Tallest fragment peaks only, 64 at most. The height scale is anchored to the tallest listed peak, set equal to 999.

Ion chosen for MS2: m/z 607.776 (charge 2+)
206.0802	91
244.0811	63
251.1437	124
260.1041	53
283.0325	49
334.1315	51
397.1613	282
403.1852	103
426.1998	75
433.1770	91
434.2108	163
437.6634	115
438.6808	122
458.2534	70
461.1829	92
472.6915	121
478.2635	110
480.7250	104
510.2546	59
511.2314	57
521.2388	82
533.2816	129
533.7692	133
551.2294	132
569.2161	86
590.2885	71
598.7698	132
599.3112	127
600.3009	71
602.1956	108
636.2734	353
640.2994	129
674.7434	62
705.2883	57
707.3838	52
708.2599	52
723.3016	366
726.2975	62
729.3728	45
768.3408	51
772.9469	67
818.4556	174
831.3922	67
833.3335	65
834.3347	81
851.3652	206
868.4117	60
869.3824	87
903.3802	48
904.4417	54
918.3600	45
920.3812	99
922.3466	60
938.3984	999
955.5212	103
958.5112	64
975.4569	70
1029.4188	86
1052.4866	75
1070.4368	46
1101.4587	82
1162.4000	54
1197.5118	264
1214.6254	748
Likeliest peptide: LYSQSSDGAMR - high, 99%
Modifications: none; Formula: C49H79N15O19S; Theoretical neutral mass: 1213.5397 Da; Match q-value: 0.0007; Protein match: Interferon-inducible GTPase 5 (Irgc, Q8C262); Location: 345-355; Protein's organism: Mus musculus; Measured neutral mass: 1213.537 Da
Fragment annotation:
- 260.1041: GAM internal
- 434.2108: y4
- 461.1829: y9-17^2+
- 551.2294: y10^2+
- 598.7698: precursor-18^2+
- 636.2734: y6
- 705.2883: y7-18
- 723.3016: y7
- 834.3347: y8-17
- 851.3652: y8
- 920.3812: y9-18
- 938.3984: y9
- 1101.4587: y10

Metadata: Organism: Mus musculus. Sample details: material: sperm from caudal epididymis; time: 8 weeks old; multiplexed genotypes: Tmem232 knockout and wild type. Digested with trypsin. Instrument of acquisition: timsTOF Pro. Note that fragments of known charge are reported as if singly charged.